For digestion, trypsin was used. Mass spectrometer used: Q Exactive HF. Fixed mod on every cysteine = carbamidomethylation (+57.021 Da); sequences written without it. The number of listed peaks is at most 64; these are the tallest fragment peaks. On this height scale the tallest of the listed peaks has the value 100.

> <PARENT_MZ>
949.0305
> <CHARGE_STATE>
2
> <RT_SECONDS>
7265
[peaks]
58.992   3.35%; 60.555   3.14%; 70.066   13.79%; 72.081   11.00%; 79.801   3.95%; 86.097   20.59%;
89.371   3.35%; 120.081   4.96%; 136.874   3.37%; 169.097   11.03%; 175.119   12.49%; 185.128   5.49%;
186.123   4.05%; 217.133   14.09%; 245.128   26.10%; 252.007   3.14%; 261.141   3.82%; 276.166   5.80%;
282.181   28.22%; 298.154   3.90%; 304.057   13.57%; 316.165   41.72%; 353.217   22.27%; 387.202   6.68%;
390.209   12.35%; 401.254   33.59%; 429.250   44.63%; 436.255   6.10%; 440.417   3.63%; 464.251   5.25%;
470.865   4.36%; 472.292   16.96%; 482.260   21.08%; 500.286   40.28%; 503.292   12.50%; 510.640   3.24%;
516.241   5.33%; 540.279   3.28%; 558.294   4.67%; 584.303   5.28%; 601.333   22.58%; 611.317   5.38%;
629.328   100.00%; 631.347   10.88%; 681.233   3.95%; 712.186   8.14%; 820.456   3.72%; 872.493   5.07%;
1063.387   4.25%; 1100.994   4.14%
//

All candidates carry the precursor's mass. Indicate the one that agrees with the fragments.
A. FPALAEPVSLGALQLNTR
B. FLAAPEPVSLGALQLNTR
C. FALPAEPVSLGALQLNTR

Answer A: FPALAEPVSLGALQLNTR.

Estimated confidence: 0.99
Marked peaks: 70.066 = immonium P | 72.081 = immonium V | 86.097 = immonium L/I | 120.081 = immonium F | 169.097 = internal-PA | 175.119 = y1 | 185.128 = internal-AL | 217.133 = a2 | 245.128 = b2 | 276.166 = y2 | 282.181 = internal-PAL | 298.154 = b3-H2O | 316.165 = b3 | 353.217 = internal-PALA | 390.209 = y3 | 401.254 = a4 | 429.250 = b4 | 472.292 = a5 | 482.260 = internal-PALAE | 500.286 = b5 | 503.292 = y4 | 601.333 = a6 | 611.317 = b6-H2O | 629.328 = b6 | 631.347 = y5 | 872.493 = y8